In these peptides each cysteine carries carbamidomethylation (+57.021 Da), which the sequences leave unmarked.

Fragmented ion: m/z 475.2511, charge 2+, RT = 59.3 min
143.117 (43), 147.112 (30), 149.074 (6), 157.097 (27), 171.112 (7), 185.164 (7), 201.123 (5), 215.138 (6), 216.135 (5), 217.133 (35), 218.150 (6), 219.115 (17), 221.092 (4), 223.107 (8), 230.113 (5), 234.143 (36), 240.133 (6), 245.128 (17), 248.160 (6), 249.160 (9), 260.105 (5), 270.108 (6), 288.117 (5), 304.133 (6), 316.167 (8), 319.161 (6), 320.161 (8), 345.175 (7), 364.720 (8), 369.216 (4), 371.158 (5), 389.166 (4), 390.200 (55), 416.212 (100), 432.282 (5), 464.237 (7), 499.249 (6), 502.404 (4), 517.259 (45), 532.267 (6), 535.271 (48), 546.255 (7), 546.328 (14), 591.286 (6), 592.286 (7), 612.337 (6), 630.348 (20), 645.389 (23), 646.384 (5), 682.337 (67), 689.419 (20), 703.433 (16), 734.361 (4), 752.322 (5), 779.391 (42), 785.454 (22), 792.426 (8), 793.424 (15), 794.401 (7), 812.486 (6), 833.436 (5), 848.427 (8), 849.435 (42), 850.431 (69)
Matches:
  VGYLTPGDK | 0.99
Elemental formula: C43H68N10O14
Mass error: -4.2 ppm
Observed mass: 948.488 Da
Order not fixed by the main ion series: G7-D8
Assignments: y1 = 147.112 | b2 = 157.097 | int(PGD) = 270.108 | y3 = 319.161 | b3 = 320.161 | int(LTPG) = 369.216 | int(TPGD) = 371.158 | y4 = 416.212 | y5-H2O = 499.249 | y5 = 517.259 | y6-H2O = 612.337 | y6 = 630.348 | y7 = 793.424 | y8 = 850.431

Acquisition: Recorded for this sample: organism: Bdellovibrio bacteriovorus; material: cells; extract: whole cell extract; method: Q Exactive, HCD, 120 min gradient. For digestion, trypsin was used. Fragmentation by HCD.